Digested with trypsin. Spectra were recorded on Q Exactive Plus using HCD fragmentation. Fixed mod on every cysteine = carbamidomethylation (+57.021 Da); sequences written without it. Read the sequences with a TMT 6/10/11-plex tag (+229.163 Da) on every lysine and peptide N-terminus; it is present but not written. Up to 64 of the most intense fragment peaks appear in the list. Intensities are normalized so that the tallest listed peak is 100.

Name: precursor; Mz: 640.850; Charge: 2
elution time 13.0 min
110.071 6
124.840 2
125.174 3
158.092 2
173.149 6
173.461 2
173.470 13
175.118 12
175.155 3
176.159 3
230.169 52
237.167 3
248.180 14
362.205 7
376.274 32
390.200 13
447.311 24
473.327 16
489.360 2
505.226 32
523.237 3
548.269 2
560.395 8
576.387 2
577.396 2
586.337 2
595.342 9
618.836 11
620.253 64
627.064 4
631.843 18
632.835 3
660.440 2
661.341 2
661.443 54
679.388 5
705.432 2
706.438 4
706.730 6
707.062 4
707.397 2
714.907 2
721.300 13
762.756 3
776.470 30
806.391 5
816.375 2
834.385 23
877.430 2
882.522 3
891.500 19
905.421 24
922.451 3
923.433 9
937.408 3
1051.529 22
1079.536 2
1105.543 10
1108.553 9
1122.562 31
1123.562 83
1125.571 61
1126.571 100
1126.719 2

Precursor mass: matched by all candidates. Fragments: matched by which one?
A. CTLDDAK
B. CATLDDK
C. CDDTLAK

Answer: C

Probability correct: 0.99
Assignments:
- y1, 376.274
- y2, 447.311
- y3, 560.395
- y4, 661.443
- y5, 776.470
- y6, 891.500
- b1, 390.200
- b2, 505.226
- b3, 620.253
- b4, 721.300
- b5, 834.385
- b6, 905.421
- b5-H2O, 816.375
- a1, 362.205
- a5, 806.391
- a6, 877.430
- p-H2O(2+), 631.843
- cleaved tag, 230.169